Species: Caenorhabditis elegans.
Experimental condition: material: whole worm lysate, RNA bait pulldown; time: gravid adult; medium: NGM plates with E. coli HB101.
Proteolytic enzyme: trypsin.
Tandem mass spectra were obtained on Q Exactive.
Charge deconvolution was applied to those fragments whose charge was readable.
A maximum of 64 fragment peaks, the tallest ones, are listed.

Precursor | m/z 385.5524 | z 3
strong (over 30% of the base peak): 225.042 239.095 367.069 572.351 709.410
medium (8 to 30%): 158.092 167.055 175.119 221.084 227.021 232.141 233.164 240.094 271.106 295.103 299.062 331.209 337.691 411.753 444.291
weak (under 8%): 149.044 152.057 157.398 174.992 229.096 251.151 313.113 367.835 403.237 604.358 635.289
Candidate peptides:
1. NAFLHQLVGR (confidence 99%)
Mods: none
Molecular formula: C52H83N17O13
Precursor mass error: -0.2 ppm
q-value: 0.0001
Protein match: Leucine Rich Pentatricopeptide Repeat homolog (lrpr-1, A0ACB0XK33)
Residues: 377-386
Labelled peaks: a2 158.092; y1 175.119; y2 232.141; int LH 251.151; y3 331.209; y7-NH3++ 403.237; y7++ 411.753; y4 444.291; y5 572.351; y6 709.410